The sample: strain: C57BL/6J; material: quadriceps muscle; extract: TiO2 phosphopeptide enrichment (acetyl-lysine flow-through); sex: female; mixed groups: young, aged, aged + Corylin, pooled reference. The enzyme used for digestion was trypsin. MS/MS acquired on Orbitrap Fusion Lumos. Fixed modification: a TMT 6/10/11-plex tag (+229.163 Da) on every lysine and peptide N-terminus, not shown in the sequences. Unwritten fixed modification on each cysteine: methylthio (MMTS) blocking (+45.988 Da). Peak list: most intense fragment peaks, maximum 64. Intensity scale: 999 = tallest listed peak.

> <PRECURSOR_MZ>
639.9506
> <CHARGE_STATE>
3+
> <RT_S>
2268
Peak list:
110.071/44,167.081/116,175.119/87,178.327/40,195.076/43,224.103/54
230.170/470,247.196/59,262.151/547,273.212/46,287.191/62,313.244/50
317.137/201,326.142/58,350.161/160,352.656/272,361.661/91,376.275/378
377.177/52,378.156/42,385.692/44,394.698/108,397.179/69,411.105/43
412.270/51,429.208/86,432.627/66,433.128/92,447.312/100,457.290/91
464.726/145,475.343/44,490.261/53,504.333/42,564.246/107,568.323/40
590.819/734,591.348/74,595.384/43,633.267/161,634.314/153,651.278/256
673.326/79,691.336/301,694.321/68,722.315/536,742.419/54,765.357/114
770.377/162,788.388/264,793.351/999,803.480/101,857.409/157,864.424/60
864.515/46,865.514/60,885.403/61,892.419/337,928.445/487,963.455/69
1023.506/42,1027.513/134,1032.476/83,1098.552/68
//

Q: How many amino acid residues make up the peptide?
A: Peptide length = 17 residues.

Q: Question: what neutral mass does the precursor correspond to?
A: Multiplying (m/z − 1.00728) by 3 gives a neutral mass of 1916.830 Da.

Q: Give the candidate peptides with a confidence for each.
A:
  CGQSAAVAS(ph)PGGSIDSR (prob. 0.99)

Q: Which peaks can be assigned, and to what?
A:
793.35 → b6+
262.15 → y2+
722.32 → b5+
928.45 → y10-H3PO4+
230.17 → cleaved tag
892.42 → b7+
691.34 → y7+
788.39 → y8+
651.28 → b4+
770.38 → y8-H2O+
633.27 → b4-H2O+
857.41 → y9-H3PO4+
634.31 → y6+
464.73 → y10-H3PO4++
1027.51 → y11-H3PO4+
765.36 → a6+
394.70 → y8++
564.25 → b3+
175.12 → y1+
429.21 → y9-H3PO4++
1032.48 → b9-H3PO4+
673.33 → y7-H2O+
963.46 → b8+
694.32 → a5+
1098.55 → y12-H3PO4+
864.42 → a7+
490.26 → y4+
377.18 → y3+
385.69 → y8-H2O++

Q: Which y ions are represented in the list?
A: y1, y2, y3, y4, y6, y7 and y8.